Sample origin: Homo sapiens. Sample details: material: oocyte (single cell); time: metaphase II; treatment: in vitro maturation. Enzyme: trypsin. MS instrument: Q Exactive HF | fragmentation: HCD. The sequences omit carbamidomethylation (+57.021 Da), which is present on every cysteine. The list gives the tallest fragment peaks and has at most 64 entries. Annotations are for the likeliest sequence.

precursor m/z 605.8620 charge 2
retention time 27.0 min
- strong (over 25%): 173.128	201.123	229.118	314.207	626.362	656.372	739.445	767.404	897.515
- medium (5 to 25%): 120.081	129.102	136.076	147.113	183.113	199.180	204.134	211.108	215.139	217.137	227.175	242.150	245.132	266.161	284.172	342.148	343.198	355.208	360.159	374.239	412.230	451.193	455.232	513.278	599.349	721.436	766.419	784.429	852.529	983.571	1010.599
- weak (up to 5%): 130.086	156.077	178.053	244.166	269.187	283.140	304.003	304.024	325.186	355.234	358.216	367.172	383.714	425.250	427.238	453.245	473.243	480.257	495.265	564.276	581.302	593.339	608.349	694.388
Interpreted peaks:
- 147.11: y1
- 204.13: y2
- 374.24: y4
- 599.35: y6
- 656.37: y7
- 784.43: y8
- 897.52: y9
- 1010.60: y10
- 201.12: b2
- 314.21: b3
- 129.10: y1-H2O
- 130.09: y1-NH3
- 767.40: y8-NH3
- 183.11: b2-H2O
- 173.13: a2
- 199.18: II-CO internal
- 227.18: II internal
- 242.15: IQ internal
- 283.14: QGP internal
- 355.23: IIQ internal
- 453.25: PQGIG internal
Top candidate: TVIIQGPQGIGK
ID confidence: 99%
Modified residues: none
Monoisotopic mass: 1209.7081 Da
Precursor error: +1.1 ppm
Cleavages seen: 8 of 11
Observed mass: 1209.709 Da